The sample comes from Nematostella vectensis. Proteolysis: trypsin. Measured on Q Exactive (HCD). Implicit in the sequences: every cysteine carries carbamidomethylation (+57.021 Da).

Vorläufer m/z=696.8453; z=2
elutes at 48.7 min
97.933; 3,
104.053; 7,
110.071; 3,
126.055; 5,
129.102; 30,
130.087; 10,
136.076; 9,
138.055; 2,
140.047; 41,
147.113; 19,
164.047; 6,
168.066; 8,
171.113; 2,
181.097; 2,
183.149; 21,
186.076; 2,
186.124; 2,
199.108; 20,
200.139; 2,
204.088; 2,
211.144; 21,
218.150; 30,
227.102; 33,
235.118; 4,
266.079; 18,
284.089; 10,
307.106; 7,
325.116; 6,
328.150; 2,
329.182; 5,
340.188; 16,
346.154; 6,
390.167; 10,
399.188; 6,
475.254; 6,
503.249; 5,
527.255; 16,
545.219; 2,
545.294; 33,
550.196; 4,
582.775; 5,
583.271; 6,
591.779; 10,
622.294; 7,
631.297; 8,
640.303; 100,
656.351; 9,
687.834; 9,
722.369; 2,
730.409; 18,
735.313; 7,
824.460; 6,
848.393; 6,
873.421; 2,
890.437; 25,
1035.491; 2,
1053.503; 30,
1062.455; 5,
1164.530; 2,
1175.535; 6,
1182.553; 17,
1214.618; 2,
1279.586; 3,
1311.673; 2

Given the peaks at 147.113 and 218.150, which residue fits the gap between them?
With a residue mass of 71.037, alanine (A) matches the gap of 71.037.

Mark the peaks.
- y_11++, 640.30
- internal-PE, 227.10
- y_5, 545.29
- y_1-H2O, 129.10
- y_2, 218.15
- y_9, 1053.50
- y_8, 890.44
- a_2, 183.15
- b_2, 211.14
- internal-PT, 199.11
- y_1, 147.11
- y_7, 730.41
- y_10, 1182.55
- b_3, 340.19
- y_9++, 527.26
- internal-PEY, 390.17
- y_10++, 591.78
- y_1-NH3, 130.09
- immonium Y, 136.08
- parent-H2O++, 687.83
- y_11-H2O++, 631.30
- internal-PEYCGK, 735.31
- internal-CGK, 346.15
- b_7, 848.39
- a_4, 475.25
- b_10, 1175.54
- internal-PTEA, 399.19
- y_10-H2O++, 582.78
- b_4, 503.25
- y_3-H2O, 329.18
- internal-PEYC, 550.20
- y_11, 1279.59
- y_2-H2O, 200.14
- y_10-H2O, 1164.53
- internal-PTE, 328.15
- y_9-H2O, 1035.49
- y_8-NH3, 873.42
- internal-PT-CO, 171.11
- internal-GK, 186.12
- internal-PT-H2O, 181.10

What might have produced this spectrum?
LPEYCGKPTEAK [confident, 99%]

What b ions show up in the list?
b2, b3, b4, b7 and b10.

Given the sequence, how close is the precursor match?
Theory gives m/z 696.8450; the error is then +0.4 ppm.